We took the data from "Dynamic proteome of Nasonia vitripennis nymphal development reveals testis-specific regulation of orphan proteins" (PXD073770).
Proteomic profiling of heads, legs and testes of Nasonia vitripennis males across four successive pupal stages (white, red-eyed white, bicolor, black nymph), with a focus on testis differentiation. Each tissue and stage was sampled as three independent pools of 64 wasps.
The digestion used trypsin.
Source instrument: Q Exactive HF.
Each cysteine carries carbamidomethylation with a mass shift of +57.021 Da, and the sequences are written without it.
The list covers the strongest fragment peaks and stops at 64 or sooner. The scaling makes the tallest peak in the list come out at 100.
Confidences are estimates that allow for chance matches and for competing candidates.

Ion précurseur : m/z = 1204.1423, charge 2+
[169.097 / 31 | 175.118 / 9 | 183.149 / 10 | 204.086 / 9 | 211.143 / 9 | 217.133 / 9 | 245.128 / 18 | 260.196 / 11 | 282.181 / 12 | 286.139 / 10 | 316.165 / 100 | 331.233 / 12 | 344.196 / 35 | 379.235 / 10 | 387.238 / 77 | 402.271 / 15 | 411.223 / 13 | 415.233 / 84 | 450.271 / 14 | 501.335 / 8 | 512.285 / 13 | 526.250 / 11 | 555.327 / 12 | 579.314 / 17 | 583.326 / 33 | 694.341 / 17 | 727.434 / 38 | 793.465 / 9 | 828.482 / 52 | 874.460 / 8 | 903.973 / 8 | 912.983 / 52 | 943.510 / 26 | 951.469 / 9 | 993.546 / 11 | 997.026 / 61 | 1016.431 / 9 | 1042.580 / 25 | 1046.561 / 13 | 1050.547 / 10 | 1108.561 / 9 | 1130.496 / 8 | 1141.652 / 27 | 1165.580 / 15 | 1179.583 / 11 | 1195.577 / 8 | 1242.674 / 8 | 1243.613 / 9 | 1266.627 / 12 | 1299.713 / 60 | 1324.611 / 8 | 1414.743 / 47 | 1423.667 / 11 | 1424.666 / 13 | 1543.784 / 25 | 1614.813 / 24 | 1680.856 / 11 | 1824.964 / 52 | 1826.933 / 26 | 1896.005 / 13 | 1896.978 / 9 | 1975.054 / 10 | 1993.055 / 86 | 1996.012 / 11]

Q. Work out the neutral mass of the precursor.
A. With 1.00728 as the proton mass, (m/z − 1.00728) × 2 = 2406.270 Da.

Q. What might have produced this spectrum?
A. APFVPAPLAEDGTVVDTPEVAALK
Confidence: high, 99%
Alternative assignments: n/a

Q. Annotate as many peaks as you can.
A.
* 169.097 = b2
* 183.149 = int PL-CO
* 211.143 = int PL
* 217.133 = int PF-CO
* 245.128 = int PF
* 260.196 = y2
* 282.181 = int APL
* 316.165 = b3
* 331.233 = y3
* 344.196 = int PFV
* 379.235 = int PAPL
* 387.238 = a4
* 402.271 = y4
* 411.223 = int PLAE
* 415.233 = b4
* 450.271 = int PAPLA
* 501.335 = y5
* 512.285 = b5
* 526.250 = int PLAED
* 555.327 = a6
* 579.314 = int PAPLAE
* 583.326 = b6
* 727.434 = y7
* 793.465 = b8
* 828.482 = y8
* 903.973 = y18-H2O(2+)
* 912.983 = y18(2+)
* 943.510 = y9
* 993.546 = b10
* 997.026 = y20(2+)
* 1042.580 = y10
* 1046.561 = y21(2+)
* 1108.561 = b11
* 1141.652 = y11
* 1165.580 = b12
* 1242.674 = y12
* 1266.627 = b13
* 1299.713 = y13
* 1414.743 = y14
* 1543.784 = y15
* 1614.813 = y16
* 1680.856 = b17
* 1824.964 = y18
* 1896.005 = y19
* 1975.054 = y20-H2O
* 1993.055 = y20

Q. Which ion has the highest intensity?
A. m/z 316.165 corresponds to b3, i.e. the first 3 residues (APF), charge 1+.

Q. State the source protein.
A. Uncharacterized protein (100118785, A0A7M7G1N3), residues 151 to 174.

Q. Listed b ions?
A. b2, b3, b4, b5, b6, b8, b10, b11, b12, b13 and b17.